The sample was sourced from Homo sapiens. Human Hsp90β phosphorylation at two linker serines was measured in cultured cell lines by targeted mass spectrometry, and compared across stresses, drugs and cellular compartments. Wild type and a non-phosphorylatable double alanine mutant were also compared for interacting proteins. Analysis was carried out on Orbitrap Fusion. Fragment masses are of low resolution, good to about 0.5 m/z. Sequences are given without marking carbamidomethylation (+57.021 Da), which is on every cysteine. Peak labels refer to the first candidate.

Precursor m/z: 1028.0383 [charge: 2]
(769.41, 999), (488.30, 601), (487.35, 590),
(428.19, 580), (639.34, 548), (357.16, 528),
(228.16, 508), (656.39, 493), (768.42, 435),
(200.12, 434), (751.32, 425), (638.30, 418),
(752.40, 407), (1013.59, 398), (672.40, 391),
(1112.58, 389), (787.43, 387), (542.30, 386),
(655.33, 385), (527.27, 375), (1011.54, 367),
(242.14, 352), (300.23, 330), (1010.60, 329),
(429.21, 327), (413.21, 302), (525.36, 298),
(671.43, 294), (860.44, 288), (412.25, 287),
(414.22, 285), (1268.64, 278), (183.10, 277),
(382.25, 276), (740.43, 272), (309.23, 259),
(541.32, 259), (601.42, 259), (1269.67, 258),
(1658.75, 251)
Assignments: -
Candidates: none found
Precursor neutral mass: 2054.062 Da